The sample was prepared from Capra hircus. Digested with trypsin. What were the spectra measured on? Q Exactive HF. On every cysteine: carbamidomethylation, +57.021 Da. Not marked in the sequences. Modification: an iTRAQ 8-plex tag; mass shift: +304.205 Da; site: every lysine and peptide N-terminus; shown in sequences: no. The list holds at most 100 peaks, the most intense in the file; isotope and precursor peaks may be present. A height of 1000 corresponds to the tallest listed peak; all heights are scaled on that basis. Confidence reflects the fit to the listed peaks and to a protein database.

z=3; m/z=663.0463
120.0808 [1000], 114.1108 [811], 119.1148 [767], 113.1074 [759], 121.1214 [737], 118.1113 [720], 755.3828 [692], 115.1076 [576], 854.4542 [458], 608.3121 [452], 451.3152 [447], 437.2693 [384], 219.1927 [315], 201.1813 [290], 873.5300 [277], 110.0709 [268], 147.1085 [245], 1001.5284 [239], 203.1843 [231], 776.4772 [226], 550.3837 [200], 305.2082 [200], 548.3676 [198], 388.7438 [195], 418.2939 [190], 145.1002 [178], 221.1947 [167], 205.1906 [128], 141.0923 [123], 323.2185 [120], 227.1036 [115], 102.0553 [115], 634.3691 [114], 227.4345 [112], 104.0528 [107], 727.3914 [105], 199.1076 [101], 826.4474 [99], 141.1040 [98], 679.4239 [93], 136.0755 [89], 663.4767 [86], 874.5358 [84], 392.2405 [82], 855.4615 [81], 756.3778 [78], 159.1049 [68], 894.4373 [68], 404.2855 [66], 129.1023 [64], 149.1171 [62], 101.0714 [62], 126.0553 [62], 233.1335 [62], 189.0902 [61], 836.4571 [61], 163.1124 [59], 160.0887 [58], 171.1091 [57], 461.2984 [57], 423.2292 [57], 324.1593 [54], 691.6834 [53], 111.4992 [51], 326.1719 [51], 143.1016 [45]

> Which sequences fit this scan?
  STDFVFIPPEVK 99%

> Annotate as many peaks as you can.
102.0553 (E immonium); 113.1074 (tag reporter); 114.1108 (tag reporter); 115.1076 (tag reporter); 118.1113 (tag reporter); 119.1148 (tag reporter); 121.1214 (tag reporter); 199.1076 (internal PE-CO); 227.1036 (internal PE); 305.2082 (tag ion); 326.1719 (internal PEV); 388.7438 (y4++); 392.2405 (b1); 437.2693 (y5++); 451.3152 (y1); 550.3837 (y2); 608.3121 (b3); 679.4239 (y3); 727.3914 (a4); 755.3828 (b4); 776.4772 (y4); 854.4542 (b5); 855.4615 (b5 isotope); 873.5300 (y5); 874.5358 (y5 isotope); 1001.5284 (b6)

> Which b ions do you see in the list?
b1, b3, b4, b5 and b6.